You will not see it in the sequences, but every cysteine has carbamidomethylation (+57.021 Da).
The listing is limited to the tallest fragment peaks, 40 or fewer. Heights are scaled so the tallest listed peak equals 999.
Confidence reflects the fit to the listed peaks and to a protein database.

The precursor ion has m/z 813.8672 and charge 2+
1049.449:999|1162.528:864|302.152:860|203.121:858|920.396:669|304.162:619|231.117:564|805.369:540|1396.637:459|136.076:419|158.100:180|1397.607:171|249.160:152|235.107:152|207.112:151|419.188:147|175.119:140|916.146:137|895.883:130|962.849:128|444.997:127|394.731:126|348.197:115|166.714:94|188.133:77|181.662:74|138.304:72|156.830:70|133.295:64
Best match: MVAYLQ(deam)DSALDDER
Probability: 99%
Calculated mass: 1625.7243 Da
Share of listed intensity explained: 81%
Source protein: GRB10-interacting GYF protein 2 (GIGYF2, Q6Y7W6)
Taxon: Homo sapiens
Order taken from the database: M1-V2, S8-D11
Peaks accounted for:
* 136.076 = imm Y
* 175.119 = y1
* 203.121 = a2
* 207.112 = int AY-CO
* 231.117 = b2
* 235.107 = int AY
* 302.152 = b3
* 304.162 = y2
* 419.188 = y3
* 805.369 = y7
* 920.396 = y8
* 1049.449 = y9
* 1162.528 = y10
* 1396.637 = y12

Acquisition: Species: Homo sapiens. The protein sample was treated with trypsin for digestion. Fragmentation was done with HCD.